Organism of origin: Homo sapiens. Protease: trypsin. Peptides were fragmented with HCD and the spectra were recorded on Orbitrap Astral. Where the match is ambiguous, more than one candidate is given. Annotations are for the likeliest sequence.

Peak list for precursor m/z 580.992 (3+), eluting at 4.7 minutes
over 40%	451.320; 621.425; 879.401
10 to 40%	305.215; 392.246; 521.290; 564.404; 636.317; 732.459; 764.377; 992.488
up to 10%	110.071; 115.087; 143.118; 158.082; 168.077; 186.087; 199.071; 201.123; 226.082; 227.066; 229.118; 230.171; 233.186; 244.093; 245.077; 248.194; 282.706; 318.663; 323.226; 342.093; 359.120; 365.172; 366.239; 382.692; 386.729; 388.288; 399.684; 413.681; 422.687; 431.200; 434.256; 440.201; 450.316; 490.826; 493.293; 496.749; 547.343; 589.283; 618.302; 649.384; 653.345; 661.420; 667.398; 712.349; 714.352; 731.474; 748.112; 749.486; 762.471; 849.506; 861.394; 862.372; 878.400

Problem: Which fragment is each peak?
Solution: 879.401: b5, 451.320: y1, 621.425: y3, 636.317: b3, 521.290: b2, 564.404: y2, 992.488: b6, 764.377: b4, 732.459: y4-NH3, 392.246: b1, 305.215: tag ion, 201.123: internal DL-CO, 749.486: y4, 244.093: internal DQ, 186.087: internal QG, 862.372: b5-NH3, 282.706: y2²⁺, 731.474: y4-H2O, 493.293: a2, 229.118: internal DL, 359.120: internal DQD, 227.066: internal ED-H2O, 618.302: b3-H2O, 245.077: internal ED, 861.394: b5-H2O

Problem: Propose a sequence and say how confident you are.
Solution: [TMTpro]-SEDQDLQGLK[TMTpro] (99%)